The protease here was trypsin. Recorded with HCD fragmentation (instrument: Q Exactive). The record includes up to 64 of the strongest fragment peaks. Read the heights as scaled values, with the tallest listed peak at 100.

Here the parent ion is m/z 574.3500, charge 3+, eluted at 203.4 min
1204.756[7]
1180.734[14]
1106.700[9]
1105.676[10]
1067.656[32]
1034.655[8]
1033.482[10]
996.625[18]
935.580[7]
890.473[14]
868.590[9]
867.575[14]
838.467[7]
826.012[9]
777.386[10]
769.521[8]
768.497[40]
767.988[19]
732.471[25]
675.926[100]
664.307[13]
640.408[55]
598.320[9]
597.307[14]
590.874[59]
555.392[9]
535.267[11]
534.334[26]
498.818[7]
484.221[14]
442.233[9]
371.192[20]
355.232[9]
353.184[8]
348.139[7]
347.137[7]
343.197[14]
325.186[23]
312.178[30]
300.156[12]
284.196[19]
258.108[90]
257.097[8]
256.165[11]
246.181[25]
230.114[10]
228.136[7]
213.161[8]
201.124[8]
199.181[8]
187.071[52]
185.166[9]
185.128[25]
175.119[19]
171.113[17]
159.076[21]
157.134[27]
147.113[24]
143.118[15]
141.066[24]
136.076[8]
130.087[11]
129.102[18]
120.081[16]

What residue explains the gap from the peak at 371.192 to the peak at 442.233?
The step is 71.041; alanine (A) has residue mass 71.037 and matches it.

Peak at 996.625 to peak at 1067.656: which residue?
Taking the difference yields 71.031, in agreement with alanine (A), residue mass 71.037.

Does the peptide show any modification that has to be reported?
No reportable modification.

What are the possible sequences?
- ADALAVLAEVGRPLVVK | very high, 99%

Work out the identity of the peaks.
129.102 (y1-18) | 130.087 (y1-17) | 143.118 (internal AV-28) | 147.113 (y1) | 157.134 (internal AL-28) | 159.076 (a2) | 171.113 (internal AV) | 185.128 (internal AL) | 185.166 (internal VL-28) | 187.071 (b2) | 213.161 (internal VL) | 230.114 (a3) | 246.181 (y2) | 256.165 (internal ALA) | 258.108 (b3) | 284.196 (internal LAV) | 300.156 (internal DAL) | 343.197 (a4) | 353.184 (b4-18) | 355.232 (internal ALAV) | 371.192 (b4) | 442.233 (b5) | 498.818 (y9^2+) | 534.334 (y10^2+) | 555.392 (y5) | 590.874 (y11^2+) | 640.408 (y12^2+) | 675.926 (y13^2+) | 732.471 (y14^2+) | 767.988 (y15^2+) | 867.575 (y8) | 996.625 (y9) | 1067.656 (y10) | 1180.734 (y11)